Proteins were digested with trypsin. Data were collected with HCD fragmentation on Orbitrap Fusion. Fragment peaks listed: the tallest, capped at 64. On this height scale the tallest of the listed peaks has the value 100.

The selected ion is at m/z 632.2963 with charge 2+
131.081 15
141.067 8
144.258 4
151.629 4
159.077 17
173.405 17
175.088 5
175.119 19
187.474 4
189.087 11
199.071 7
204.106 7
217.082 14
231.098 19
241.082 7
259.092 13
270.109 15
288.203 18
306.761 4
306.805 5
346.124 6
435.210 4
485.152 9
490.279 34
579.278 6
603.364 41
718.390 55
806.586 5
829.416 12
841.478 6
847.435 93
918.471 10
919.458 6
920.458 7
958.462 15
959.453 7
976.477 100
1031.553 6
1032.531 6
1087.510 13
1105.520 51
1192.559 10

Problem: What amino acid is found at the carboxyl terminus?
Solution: R, arginine.

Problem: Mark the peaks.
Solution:
m/z 175.119: y1
m/z 288.203: y2
m/z 490.279: y3
m/z 603.364: y4
m/z 718.390: y5
m/z 847.435: y6
m/z 976.477: y7
m/z 1105.520: y8
m/z 1192.559: y9
m/z 159.077: b2
m/z 829.416: y6-18
m/z 958.462: y7-18
m/z 959.453: y7-17
m/z 1087.510: y8-18
m/z 141.067: b2-18
m/z 270.109: b3-18
m/z 131.081: a2
m/z 189.087: internal-SE-28
m/z 199.071: internal-SE-18
m/z 217.082: internal-SE
m/z 231.098: internal-EE-28
m/z 241.082: internal-EE-18
m/z 259.092: internal-EE
m/z 346.124: internal-SEE

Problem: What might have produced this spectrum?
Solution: {"ASEEEDLW(+15.99)IR": 0.90}

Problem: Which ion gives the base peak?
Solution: m/z 976.477 is identified as y7, representing the last 7 residues (EEDLWIR), charge 1+.